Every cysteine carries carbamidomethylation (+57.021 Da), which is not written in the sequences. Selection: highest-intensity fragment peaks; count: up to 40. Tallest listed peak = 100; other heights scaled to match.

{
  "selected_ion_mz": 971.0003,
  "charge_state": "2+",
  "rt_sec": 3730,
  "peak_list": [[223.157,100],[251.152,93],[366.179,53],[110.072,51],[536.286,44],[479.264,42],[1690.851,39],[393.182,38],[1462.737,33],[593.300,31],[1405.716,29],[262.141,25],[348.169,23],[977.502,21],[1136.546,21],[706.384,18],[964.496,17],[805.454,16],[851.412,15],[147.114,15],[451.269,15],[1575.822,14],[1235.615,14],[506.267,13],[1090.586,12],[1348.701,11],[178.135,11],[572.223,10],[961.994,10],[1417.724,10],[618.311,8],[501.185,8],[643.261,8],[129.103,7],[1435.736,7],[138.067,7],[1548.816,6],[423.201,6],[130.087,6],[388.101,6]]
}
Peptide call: HIDLGPSMLGDVLSIMDK
Probability correct: 99%
Also possible: none close
Mods: none
Chemical formula: C84H141N21O27S2
Calculated mass: 1939.9747 Da
Precursor error: +5.8 ppm
Intensity explained: 94%
Protein: Cdc42 effector protein 4 (CDC42EP4, Q9H3Q1)
Residues: 210-227
Protein's organism: Homo sapiens
Fragment annotation: [(223.157, "a2+"), (251.152, "b2+"), (366.179, "b3+"), (110.072, "imm H"), (536.286, "b5+"), (479.264, "b4+"), (1690.851, "y16+"), (393.182, "y3+"), (1462.737, "y14+"), (593.300, "y5+"), (1405.716, "y13+"), (262.141, "y2+"), (348.169, "b3-H2O+"), (977.502, "y9+"), (1136.546, "b11+"), (706.384, "y6+"), (964.496, "b9+"), (805.454, "y7+"), (851.412, "b8+"), (147.114, "y1+"), (451.269, "a4+"), (1575.822, "y15+"), (1235.615, "b12+"), (506.267, "y4+"), (1090.586, "y10+"), (1348.701, "b13+"), (961.994, "precursor-H2O++"), (1417.724, "b14-H2O+"), (618.311, "b12++"), (129.103, "y1-H2O+"), (1435.736, "b14+"), (1548.816, "b15+"), (130.087, "y1-NH3+")]

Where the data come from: The sample under study is from Homo sapiens. Fragmentation by HCD.